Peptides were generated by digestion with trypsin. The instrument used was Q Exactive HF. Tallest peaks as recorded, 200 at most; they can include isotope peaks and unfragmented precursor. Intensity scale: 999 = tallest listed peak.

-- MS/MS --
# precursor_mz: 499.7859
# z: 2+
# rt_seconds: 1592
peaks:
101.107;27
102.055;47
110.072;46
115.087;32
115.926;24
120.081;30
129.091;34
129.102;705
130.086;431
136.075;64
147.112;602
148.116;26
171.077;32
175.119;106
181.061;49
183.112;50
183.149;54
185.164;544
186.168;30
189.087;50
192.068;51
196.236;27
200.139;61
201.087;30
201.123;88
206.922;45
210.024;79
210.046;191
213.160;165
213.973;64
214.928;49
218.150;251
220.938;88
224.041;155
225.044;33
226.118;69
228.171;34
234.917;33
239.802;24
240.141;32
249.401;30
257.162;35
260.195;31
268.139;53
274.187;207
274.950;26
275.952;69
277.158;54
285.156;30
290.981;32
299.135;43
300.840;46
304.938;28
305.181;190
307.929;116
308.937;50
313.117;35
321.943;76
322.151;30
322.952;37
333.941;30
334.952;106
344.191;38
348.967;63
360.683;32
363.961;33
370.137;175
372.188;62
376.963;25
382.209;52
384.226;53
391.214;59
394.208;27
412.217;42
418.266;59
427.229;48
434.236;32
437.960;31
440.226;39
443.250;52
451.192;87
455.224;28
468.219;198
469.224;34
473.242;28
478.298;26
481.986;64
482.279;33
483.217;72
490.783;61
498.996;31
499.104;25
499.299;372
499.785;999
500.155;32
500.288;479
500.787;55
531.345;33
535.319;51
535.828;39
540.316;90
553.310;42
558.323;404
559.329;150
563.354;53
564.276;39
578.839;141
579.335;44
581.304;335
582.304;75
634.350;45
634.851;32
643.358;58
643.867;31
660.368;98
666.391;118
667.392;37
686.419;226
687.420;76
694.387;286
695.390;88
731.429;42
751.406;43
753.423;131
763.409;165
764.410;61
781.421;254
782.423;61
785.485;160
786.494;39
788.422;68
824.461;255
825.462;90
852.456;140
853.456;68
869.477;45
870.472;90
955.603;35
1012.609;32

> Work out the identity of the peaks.
101.11 immonium K, 102.06 immonium E, 129.10 y1-H2O+, 130.09 y1-NH3+, 147.11 y1+, 148.12 y1+ M+1, 200.14 y2-H2O+, 201.12 y2-NH3+, 218.15 y2+, 268.14 b2+, 305.18 y3+, 322.15 b3-NH3+, 382.21 b7-H2O++, 391.21 b7++, 418.27 y4+, 440.23 a4+, 443.25 internal EILS, 451.19 b4-NH3+, 468.22 b4+, 469.22 b4+ M+1, 490.78 prec-H2O++, 499.79 prec++, 500.29 prec++ M+1, 500.79 prec++ M+2, 531.35 y5+, 553.31 a5+, 564.28 b5-NH3+, 581.30 b5+, 582.30 b5+ M+1, 666.39 a6+, 667.39 a6+ M+1, 694.39 b6+, 695.39 b6+ M+1, 731.43 y7+, 753.42 a7+, 763.41 b7-H2O+, 764.41 b7-H2O+ M+1, 781.42 b7+, 782.42 b7+ M+1, 824.46 a8+, 825.46 a8+ M+1, 852.46 b8+, 853.46 b8+ M+1

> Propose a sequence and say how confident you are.
* (pyro)-QRAEILSAK (99%)

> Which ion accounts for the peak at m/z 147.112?
m/z 147.112 corresponds to y1+, i.e. the last residue (K), charge 1+.